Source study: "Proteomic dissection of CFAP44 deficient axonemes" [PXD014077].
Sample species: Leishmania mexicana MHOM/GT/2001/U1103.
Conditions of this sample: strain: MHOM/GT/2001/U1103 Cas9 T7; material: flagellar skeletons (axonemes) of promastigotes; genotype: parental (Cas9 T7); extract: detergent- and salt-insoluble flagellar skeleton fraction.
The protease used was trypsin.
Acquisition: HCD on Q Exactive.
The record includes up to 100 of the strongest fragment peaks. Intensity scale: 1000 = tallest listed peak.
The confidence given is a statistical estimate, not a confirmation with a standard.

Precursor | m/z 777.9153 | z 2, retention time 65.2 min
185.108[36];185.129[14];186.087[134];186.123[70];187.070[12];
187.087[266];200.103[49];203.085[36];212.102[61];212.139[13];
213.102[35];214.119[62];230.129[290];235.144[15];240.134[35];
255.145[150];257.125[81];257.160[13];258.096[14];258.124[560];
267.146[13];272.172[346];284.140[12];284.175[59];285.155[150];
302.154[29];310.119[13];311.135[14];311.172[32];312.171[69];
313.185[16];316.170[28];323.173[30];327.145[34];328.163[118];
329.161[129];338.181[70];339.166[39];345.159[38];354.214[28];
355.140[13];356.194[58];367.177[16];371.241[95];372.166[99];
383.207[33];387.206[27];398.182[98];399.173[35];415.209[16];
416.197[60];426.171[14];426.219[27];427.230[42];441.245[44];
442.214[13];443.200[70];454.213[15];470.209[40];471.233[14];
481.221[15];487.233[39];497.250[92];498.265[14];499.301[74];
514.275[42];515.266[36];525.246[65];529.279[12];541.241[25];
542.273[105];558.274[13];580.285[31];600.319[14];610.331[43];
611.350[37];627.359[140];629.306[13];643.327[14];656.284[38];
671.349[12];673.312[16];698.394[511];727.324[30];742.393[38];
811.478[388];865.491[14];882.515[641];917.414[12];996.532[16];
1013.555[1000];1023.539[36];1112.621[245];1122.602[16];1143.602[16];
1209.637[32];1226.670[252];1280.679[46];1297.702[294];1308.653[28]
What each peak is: y2 at 272.172 | y3 at 371.241 | y4 at 499.301 | y5 at 627.359 | y6 at 698.394 | y7 at 811.478 | y8 at 882.515 | y9 at 1013.555 | y10 at 1112.621 | y11 at 1226.670 | y12 at 1297.702 | y13^2 at 742.393 | b2 at 258.124 | b3 at 329.161 | b4 at 443.200 | b5 at 542.273 | b6 at 673.312 | y2-17 at 255.145 | y3-17 at 354.214 | y5-17 at 610.331 | y8-17 at 865.491 | y9-17 at 996.532 | y11-17 at 1209.637 | y12-17 at 1280.679 | b5-17 at 525.246 | b6-17 at 656.284 | b7-17 at 727.324 | a2 at 230.129 | a4 at 415.209 | a5 at 514.275 | int. AI at 185.129 | int. AN at 186.087 | int. NV-28 at 186.123 | int. AQ at 200.103 | int. MA at 203.085 | int. NV at 214.119 | int. QQ at 257.125 | int. ANV at 285.155 | int. VMA at 302.154 | int. IAQ at 313.185 | int. MAI at 316.170 | int. AQQ at 328.163 | int. NVM at 345.159 | int. QQV at 356.194 | int. WAN at 372.166 | int. MAIA at 387.206 | int. ANVM at 416.197 | int. AQQV at 427.230 | int. IAQQ at 441.245 | int. WANV at 471.233
Likeliest peptide: AWANVMAIAQQVPR (prob. 0.99)
Mass error: +1.5 ppm
Species: Leishmania mexicana
Precursor neutral mass: 1553.816 Da
Residues whose order the peaks leave open: P13-R14